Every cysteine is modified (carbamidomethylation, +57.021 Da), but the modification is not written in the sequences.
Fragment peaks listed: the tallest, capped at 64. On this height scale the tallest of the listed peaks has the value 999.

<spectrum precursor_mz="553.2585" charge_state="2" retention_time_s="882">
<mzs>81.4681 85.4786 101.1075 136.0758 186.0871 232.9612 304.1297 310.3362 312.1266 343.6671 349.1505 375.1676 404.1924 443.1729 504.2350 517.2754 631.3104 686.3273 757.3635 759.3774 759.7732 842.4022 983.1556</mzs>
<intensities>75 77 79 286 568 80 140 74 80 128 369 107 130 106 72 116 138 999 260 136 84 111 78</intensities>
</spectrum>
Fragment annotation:
404.19  y3
686.33  y6
343.67  y6++
757.36  y7
186.09  b2
349.15  b3
443.17  internal PANC
101.11  imm(K)
136.08  imm(Y)
Likeliest peptide: ANYAPANCPK - 90%
Elemental formula: C47H72N14O15S | Precursor error: +0.2 ppm | Backbone bonds with an ion: 4 of 9

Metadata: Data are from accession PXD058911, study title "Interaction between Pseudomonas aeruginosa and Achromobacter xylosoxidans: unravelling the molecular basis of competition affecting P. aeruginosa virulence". The study covers Pseudomonas aeruginosa and Achromobacter xylosoxidans. The study examines how interaction with Achromobacter xylosoxidans reduces the virulence of Pseudomonas aeruginosa, using label-free proteomics. Protease used: trypsin. Instrument | Q Exactive HF.